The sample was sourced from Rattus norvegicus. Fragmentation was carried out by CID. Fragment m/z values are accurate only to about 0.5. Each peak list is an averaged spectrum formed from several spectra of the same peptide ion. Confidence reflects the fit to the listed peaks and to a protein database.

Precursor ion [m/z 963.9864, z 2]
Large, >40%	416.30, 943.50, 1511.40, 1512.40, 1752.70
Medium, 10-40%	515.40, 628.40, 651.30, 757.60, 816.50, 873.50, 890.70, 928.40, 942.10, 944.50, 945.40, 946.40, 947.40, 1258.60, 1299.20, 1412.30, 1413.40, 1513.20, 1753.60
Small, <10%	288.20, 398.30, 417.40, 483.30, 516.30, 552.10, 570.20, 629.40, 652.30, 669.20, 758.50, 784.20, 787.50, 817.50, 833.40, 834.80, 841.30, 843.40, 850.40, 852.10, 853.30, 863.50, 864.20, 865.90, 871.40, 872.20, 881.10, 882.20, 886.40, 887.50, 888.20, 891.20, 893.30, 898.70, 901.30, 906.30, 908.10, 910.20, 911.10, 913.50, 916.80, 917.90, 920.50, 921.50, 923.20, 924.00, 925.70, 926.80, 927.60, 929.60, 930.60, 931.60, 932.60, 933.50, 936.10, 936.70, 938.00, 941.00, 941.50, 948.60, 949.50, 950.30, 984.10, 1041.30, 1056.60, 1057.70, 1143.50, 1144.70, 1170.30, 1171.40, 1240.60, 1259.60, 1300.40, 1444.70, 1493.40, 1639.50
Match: Q[Gln->pyro-Glu]LEESVDSLGEELVQLR
Chance of being right: 99%
Mods: cyclisation to pyroglutamate on Q1; Elemental formula: C82H135N21O32; Intensity explained: 55%; Bond coverage: 14 of 16; Protein's organism: Rattus norvegicus; Residues the ladder does not order: Q1-E3
Labelled peaks:
288.20  y2
398.30  y3-H2O
416.30  y3
417.40  y3 M+1
483.30  b4
515.40  y4
516.30  y4 M+1
552.10  b5-H2O
570.20  b5
628.40  y5
629.40  y5 M+1
651.30  b6-H2O
669.20  b6
757.60  y6
758.50  y6 M+1
784.20  b7
787.50  y14++
871.40  b8
886.40  y7
887.50  y7 M+1
943.50  y8
944.50  y8 M+1
1041.30  b10
1056.60  y9
1057.70  y9 M+1
1143.50  y10
1144.70  y10 M+1
1170.30  b11
1171.40  b11 M+1
1240.60  y11-H2O
1258.60  y11
1259.60  y11 M+1
1444.70  y13
1511.40  b14
1512.40  b14 M+1
1752.70  b16
1753.60  b16 M+1